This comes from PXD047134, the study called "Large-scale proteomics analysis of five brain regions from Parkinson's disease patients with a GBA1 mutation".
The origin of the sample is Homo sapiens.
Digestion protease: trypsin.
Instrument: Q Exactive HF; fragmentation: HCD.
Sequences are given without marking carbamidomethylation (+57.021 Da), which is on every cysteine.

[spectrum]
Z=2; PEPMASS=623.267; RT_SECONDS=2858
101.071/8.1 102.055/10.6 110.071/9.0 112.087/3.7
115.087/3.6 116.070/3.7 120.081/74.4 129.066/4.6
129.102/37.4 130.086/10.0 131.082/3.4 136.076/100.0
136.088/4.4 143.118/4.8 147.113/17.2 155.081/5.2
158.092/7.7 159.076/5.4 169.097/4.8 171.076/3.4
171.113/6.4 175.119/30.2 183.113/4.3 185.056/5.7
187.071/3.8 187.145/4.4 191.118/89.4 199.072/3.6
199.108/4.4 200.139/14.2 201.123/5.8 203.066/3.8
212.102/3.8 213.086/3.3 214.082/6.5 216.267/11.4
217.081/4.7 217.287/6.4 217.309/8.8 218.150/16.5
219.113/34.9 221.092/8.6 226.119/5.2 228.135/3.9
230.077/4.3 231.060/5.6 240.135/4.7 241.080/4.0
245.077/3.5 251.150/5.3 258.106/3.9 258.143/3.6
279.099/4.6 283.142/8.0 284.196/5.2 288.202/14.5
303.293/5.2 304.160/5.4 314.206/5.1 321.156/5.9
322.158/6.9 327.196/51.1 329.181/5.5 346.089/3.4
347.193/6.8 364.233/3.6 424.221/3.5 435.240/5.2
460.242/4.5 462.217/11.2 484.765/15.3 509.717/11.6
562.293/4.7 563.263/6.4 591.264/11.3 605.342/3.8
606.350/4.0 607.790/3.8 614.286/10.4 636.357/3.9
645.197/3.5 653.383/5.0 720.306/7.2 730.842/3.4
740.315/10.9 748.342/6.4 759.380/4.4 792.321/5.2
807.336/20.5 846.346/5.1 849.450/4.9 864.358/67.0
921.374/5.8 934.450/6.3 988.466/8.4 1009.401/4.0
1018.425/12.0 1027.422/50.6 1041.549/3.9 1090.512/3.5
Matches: {"AFYGSEEDEAK": 0.99}
Matched intensity: 55% | Backbone bonds with an ion: 9 of 10 | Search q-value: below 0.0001 | Protein: AP-3 complex subunit beta-2 (AP3B2, Q13367) | Residues: 268-278
Fragment ions: 102.055: imm. E, 120.081: imm. F, 129.102: y1-H2O, 130.086: y1-NH3, 136.076: imm. Y, 147.113: y1, 191.118: a2, 199.072: internal-SE-H2O, 200.139: y2-H2O, 201.123: y2-NH3, 217.081: internal-SE, 218.150: y2, 219.113: b2, 221.092: internal-YG, 245.077: internal-ED, 329.181: y3-H2O, 347.193: y3, 462.217: y4, 591.264: y5, 720.306: y6, 807.336: y7, 846.346: y8-H2O, 864.358: y8, 1027.422: y9